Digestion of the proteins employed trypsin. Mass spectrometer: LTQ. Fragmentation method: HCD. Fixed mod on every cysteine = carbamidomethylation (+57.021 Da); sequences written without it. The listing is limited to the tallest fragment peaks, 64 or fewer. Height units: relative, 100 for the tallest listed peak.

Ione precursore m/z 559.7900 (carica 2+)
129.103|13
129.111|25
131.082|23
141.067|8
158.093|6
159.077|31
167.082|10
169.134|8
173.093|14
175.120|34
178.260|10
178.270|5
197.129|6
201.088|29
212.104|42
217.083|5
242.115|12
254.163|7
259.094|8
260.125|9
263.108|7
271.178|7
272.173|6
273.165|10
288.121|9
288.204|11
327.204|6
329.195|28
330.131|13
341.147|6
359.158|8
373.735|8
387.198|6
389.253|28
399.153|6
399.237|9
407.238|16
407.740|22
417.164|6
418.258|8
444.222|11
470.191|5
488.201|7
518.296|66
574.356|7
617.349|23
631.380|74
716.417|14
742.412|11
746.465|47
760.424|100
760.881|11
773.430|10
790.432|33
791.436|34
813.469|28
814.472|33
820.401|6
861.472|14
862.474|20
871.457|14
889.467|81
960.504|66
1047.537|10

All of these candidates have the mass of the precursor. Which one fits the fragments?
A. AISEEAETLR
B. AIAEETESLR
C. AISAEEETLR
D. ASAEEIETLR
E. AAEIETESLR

D = ASAEEIETLR. The matched b and y ions number 5 for A, 3 for B, 5 for C, 12 for D and 3 for E.

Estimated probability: 0.99
Fragment annotation: 131.082: a2; 141.067: b2-H2O; 158.093: y1-NH3; 159.077: b2; 173.093: int AE-CO; 175.120: y1; 201.088: int AE; 212.104: b3-H2O; 259.094: int EE; 271.178: y2-NH3; 288.121: int SAE; 288.204: y2; 330.131: int AEE; 341.147: b4-H2O; 359.158: b4; 389.253: y3; 417.164: int SAEE; 470.191: b5-H2O; 488.201: b5; 518.296: y4; 631.380: y5; 742.412: y6-H2O; 760.424: y6; 871.457: y7-H2O; 889.467: y7; 960.504: y8; 1047.537: y9